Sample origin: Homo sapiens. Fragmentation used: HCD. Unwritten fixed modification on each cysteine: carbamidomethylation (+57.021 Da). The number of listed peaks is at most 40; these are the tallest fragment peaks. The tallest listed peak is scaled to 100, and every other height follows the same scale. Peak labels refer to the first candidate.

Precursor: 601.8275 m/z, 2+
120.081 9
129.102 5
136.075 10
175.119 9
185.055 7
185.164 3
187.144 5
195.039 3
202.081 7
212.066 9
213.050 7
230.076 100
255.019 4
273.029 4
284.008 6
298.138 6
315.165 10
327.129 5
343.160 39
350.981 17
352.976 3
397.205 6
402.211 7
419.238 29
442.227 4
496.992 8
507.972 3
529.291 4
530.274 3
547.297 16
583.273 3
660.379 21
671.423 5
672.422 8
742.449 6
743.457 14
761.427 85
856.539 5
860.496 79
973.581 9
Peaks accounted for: 120.081 [imm F], 175.119 [y1], 202.081 [a2], 212.066 [b2-H2O], 213.050 [b2-NH3], 230.076 [b2], 315.165 [a3], 343.160 [b3], 402.211 [y3-NH3], 419.238 [y3], 442.227 [b4], 530.274 [y4-NH3], 547.297 [y4], 660.379 [y5], 761.427 [y6], 860.496 [y7], 973.581 [y8]
Proposed sequence: DNIVTLQPFR (confidence 99%)
Error: -4.2 ppm | Bond coverage: 7 of 9 | Measured neutral mass: 1201.640 Da | Residues whose order the peaks leave open: D1-N2, P8-F9